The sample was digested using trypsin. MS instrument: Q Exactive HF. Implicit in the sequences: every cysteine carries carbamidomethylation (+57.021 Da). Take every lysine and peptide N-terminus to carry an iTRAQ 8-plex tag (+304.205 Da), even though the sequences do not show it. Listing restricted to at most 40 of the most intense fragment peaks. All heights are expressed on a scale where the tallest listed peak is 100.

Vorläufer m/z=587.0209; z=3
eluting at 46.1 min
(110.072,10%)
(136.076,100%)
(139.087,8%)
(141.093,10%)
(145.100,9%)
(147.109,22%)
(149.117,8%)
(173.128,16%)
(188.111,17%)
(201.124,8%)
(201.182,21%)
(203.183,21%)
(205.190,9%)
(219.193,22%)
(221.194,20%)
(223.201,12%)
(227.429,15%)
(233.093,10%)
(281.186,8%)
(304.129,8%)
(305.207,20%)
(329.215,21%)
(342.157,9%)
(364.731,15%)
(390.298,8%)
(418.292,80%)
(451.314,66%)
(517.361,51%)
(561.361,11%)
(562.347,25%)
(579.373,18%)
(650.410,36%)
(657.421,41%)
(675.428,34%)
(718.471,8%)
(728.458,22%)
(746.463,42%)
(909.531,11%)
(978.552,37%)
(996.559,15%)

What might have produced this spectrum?
LVASAYSIAQK
Estimated probability: 99%

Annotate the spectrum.
imm. Y at 136.076 | internal SI-CO at 173.128 | internal SI at 201.124 | whole tag at 305.207 | a1 at 390.298 | b1 at 418.292 | y1 at 451.314 | b2 at 517.361 | y2-H2O at 561.361 | y2-NH3 at 562.347 | y2 at 579.373 | y3 at 650.410 | b4-H2O at 657.421 | b4 at 675.428 | a5 at 718.471 | b5-H2O at 728.458 | b5 at 746.463 | b6 at 909.531 | b7-H2O at 978.552 | b7 at 996.559

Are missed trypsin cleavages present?
No.

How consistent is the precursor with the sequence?
Theoretical m/z = 587.0240, thus error = -5.2 ppm.

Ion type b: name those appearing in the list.
b1, b2, b4, b5, b6 and b7.

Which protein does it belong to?
3'(2'),5'-bisphosphate nucleotidase 1 (BPNT1, A0A452E7K8), residues 11 to 21; the same sequence is also encoded elsewhere (other genes: 4).